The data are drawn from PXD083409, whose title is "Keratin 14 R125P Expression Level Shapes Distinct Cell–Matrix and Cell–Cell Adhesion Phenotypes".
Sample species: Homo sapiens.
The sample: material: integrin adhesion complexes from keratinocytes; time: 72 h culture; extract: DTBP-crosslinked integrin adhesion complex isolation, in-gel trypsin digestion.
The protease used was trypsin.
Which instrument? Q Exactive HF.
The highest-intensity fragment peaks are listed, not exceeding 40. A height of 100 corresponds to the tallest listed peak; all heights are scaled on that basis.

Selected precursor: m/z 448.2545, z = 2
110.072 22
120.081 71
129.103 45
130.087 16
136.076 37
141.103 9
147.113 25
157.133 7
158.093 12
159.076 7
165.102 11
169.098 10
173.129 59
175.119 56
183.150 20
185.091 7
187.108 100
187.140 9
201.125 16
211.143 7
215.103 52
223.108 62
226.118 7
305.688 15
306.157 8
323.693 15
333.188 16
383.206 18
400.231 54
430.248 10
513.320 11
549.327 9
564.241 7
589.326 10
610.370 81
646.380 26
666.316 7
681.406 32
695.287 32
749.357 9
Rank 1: DVAPLPQR (confidence 0.99)
Molecular formula: C39H66N12O12; Theoretical neutral mass: 894.4923 Da; Mass error: +2.4 ppm; Bond coverage: 5 of 7; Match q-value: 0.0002; From protein: Envoplakin (EVPL, Q92817); Residues: 401-408; Organism: Homo sapiens; Observed mass: 894.494 Da; Stretches of unproven order: D1-V2, P6-Q7
What each peak is: 141.103 (int(AP-CO)), 158.093 (y1-NH3), 169.098 (int(AP)), 175.119 (y1), 183.150 (int(PL-CO)), 187.108 (a2), 211.143 (int(PL)), 215.103 (b2), 226.118 (int(PQ)), 305.688 (y5++), 383.206 (y3-NH3), 400.231 (y3), 513.320 (y4), 610.370 (y5), 681.406 (y6)